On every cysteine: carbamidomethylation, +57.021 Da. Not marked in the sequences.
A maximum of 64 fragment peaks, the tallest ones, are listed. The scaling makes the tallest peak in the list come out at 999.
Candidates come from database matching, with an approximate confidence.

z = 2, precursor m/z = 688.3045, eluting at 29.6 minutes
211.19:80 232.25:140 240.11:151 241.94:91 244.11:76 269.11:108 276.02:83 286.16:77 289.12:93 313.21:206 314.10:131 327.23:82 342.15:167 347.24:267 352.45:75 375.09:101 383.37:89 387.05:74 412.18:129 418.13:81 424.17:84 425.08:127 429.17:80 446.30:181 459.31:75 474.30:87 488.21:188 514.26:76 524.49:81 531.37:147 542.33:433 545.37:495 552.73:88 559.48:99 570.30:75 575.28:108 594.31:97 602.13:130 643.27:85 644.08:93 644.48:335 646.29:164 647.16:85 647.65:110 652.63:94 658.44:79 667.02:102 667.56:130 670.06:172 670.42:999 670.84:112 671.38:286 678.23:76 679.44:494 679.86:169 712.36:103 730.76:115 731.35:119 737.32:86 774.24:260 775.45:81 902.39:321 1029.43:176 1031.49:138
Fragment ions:
347.24  y3 +GDR
446.30  y4 +V
575.28  y5 +E
646.29  y6 +A
774.24  y8 +GA
902.39  y10 +GA
1031.49  y11 +E
644.48  y14^2 +GAE
474.30  b5
531.37  b6 +G
602.13  b7 +A
1029.43  b12
429.17  y4-NH3
327.23  b4-H2O
514.26  b6-NH3
712.36  b9-H2O
679.44  p-H2O^2
647.16  y6+i
Suggested sequence: SGAEEGAGAAEVGDR (almost certain, 99%)
Elemental formula: C53H86N18O25; Error: -4.9 ppm; Intensity explained: 33%; Backbone bonds with an ion: 9 of 14; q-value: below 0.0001; Measured neutral mass: 1374.594 Da; Residues the ladder does not order: G2-E4, G8-A9, G13-R15

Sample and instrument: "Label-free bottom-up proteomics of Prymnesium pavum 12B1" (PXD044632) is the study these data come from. The specimen is from Prymnesium parvum. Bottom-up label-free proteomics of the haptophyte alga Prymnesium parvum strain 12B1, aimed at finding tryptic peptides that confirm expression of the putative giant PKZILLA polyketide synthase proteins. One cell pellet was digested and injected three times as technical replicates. Recorded for this sample: strain: 12B1; material: lyophilized cell pellet; extract: tryptic peptides (urea/SDS lysate). Enzyme: trypsin. Fragment spectra were generated by CID and measured on Orbitrap Fusion. Fragments were measured at unit resolution, so match them within 0.5 m/z.